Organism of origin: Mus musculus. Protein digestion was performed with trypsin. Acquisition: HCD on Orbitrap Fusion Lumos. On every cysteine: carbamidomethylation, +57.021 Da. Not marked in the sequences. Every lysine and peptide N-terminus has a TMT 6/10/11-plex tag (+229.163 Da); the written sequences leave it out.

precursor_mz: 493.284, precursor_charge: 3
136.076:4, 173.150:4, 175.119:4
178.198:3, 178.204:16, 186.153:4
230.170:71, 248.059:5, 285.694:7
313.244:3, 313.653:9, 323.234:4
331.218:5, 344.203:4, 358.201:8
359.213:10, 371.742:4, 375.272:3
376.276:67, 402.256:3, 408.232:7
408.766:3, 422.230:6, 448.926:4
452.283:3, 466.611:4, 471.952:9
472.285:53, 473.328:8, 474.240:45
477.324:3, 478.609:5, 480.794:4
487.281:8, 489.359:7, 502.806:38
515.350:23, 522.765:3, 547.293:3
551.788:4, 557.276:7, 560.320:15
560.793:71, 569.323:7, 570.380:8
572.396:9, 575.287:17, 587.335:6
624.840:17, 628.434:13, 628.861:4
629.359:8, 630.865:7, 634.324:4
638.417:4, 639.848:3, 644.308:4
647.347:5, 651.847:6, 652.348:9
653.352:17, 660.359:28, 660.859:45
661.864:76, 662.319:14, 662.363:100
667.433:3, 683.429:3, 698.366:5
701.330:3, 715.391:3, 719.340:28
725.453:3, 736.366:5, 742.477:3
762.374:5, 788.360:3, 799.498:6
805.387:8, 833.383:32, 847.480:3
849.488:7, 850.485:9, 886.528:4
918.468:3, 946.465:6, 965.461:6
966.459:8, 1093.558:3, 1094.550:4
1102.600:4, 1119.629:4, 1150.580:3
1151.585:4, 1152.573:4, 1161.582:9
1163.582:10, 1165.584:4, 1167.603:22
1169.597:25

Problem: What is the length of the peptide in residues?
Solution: Its length is 9 residues.

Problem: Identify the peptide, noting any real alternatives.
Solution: EDTSGNLRK, 0.99

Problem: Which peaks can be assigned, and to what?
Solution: 230.170: whole tag | 323.234: y3 2+ | 331.218: a1 | 359.213: b1 | 371.742: y4-NH3 2+ | 376.276: y1 | 408.766: y5 2+ | 452.283: y6 2+ | 474.240: b2 | 487.281: precursor-H2O 3+ | 502.806: y7 2+ | 515.350: y2-NH3 | 547.293: a3 | 551.788: b8 2+ | 557.276: b3-H2O | 560.320: y8 2+ | 575.287: b3 | 628.434: y3-NH3 | 634.324: a4 | 644.308: b4-H2O | 662.319: b4 | 701.330: b5-H2O | 719.340: b5 | 742.477: y4-NH3 | 799.498: y5-NH3 | 805.387: a6 | 833.383: b6 | 886.528: y6-NH3 | 918.468: a7 | 946.465: b7 | 1102.600: y8-NH3 | 1119.629: y8

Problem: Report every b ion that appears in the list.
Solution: b1, b2, b3, b4, b5, b6, b7 and b8.

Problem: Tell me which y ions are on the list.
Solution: y1, y3, y5, y6, y7 and y8.

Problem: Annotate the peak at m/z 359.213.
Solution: mz=359.213; ion=b1; description=the first residue (E), charge 1+

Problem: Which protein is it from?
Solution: Annexin A13 (Anxa13, Q99JG3), residues 143 to 151.